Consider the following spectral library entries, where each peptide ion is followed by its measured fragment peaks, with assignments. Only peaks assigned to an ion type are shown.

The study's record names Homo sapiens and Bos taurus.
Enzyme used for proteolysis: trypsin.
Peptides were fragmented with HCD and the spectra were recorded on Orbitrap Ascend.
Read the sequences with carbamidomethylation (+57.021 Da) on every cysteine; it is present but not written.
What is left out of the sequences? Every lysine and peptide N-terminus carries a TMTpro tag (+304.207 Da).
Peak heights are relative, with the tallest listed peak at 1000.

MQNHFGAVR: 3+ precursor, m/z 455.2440
158.092 [195] <y1-NH3>
175.117 [1000] <y1>
257.154 [75] <y2-NH3>
305.209 [236] <intact tag>
343.687 [131] <y6++>
385.213 [98] <y4-NH3>
402.243 [809] <y4>
408.203 [242] <b4++>
436.247 [272] <b1>
449.241 [70] <parent-H2O+++>
449.569 [469] <parent-NH3+++>
481.743 [107] <b5++>
549.307 [770] <y5>
564.297 [313] <b2>
650.353 [104] <a3>
678.346 [603] <b3>
686.370 [185] <y6>
928.480 [96] <y8>
ID confidence: 99%